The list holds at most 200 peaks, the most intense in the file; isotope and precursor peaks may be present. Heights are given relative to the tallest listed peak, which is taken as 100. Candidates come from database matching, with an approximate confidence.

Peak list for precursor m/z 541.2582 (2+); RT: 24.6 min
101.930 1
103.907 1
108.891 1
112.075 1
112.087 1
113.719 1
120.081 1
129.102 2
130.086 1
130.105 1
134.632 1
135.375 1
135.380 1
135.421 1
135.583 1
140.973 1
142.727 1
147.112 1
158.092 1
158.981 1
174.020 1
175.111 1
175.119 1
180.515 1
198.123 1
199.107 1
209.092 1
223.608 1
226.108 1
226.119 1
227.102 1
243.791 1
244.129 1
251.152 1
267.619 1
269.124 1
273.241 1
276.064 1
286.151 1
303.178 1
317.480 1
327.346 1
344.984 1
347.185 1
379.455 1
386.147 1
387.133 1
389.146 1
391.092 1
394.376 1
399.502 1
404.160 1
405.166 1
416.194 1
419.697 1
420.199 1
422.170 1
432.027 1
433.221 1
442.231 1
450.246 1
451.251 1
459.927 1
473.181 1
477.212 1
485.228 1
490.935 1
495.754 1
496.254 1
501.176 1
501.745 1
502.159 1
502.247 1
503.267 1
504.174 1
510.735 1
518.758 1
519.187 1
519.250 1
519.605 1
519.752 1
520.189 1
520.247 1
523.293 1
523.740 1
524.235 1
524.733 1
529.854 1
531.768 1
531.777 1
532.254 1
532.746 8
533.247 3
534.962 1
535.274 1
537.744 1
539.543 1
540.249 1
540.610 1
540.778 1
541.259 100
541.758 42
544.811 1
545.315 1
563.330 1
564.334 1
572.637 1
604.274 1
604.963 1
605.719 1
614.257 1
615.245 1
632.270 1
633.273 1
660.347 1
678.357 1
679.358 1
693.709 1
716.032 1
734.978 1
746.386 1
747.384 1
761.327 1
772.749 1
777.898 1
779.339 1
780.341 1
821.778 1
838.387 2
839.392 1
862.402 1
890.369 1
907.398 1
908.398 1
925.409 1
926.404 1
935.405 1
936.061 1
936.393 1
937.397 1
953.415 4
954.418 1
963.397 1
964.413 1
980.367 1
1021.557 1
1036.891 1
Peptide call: KDC[Carbamidomethyl]DLFQR
Reliability: firm
Competing matches: none
Mods: carbamidomethylation on C3
Elemental formula: C45H72N14O15S
Cleavages seen: 7 of 7
Order not fixed by the main ion series: none
Annotation:
541.259 → prec^2+
541.758 → prec^2+ iso1
532.746 → prec-17^2+
953.415 → y7
533.247 → prec-17^2+ iso1
838.387 → y6
563.330 → y4
954.418 → y7 iso1
519.187 → b4
532.254 → prec-18^2+
244.129 → b2
839.392 → y6 iso1
678.357 → y5
175.119 → y1
450.246 → y3
226.119 → b2-18
907.398 → b7
564.334 → y4 iso1
632.270 → b5
779.339 → b6
303.178 → y2
404.160 → b3
227.102 → b2-17
908.398 → b7 iso1
286.151 → y2-17
502.159 → b4-17
451.251 → y3 iso1
419.697 → y6^2+
679.358 → y5 iso1
276.064 → internal DC[Carbamidomethyl]
936.393 → y7-17
501.176 → b4-18
387.133 → b3-17
890.369 → b7-17
477.212 → y7^2+
633.273 → b5 iso1
158.092 → y1-17
780.341 → b6 iso1
615.245 → b5-17
660.347 → y5-18
386.147 → b3-18
604.274 → a5
614.257 → b5-18
433.221 → y3-17
761.327 → b6-18
391.092 → internal DC[Carbamidomethyl]D
937.397 → y7-17 iso1
935.405 → y7-18
504.174 → internal DC[Carbamidomethyl]DL
420.199 → y6^2+ iso1
405.166 → b3 iso1
389.146 → internal C[Carbamidomethyl]DL
120.081 → immonium F
112.087 → immonium R-17

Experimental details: Experimental condition: run type: standard. Precursors were fragmented using HCD. Source: synthetic peptides.